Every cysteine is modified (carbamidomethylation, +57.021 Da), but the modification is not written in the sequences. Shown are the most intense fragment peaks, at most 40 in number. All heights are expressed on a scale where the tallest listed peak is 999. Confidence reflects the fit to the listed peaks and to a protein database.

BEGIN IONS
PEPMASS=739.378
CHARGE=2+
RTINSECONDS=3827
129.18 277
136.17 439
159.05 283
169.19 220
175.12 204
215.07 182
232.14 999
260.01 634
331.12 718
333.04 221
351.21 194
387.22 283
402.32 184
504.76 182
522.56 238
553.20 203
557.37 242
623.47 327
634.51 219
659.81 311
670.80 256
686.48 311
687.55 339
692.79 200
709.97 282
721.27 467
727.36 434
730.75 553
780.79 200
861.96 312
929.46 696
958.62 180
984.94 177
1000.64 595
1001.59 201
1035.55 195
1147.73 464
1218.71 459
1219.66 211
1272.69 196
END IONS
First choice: CVAFAQDEGLIVR
How sure: 99%
Modified residues: only the fixed ones
Theoretical neutral mass: 1476.7395 Da
Share of listed intensity explained: 52%
Backbone bonds with an ion: 9 of 12
Order taken from the database: Q6-D7, G9-L10, I11-V12
Peak annotations: 175.12 y_1, 387.22 y_3, 557.37 y_5, 686.48 y_6, 929.46 y_8, 1000.64 y_9, 1147.73 y_10, 1218.71 y_11, 659.81 y_12^2, 260.01 b_2, 331.12 b_3, 232.14 a_2, 730.75 precursor-18^2, 1001.59 y_9 isotope, 1219.66 y_11 isotope

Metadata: The sample was sourced from Methylorubrum extorquens PA1. The sample: strain: PA1; material: bacterial cells; setting: in planta (Arabidopsis thaliana phyllosphere). The peptides come from proteins digested with trypsin. MS instrument: Orbitrap Fusion | fragmentation: HCD. Low-resolution MS/MS; allow 0.5 m/z on fragment masses.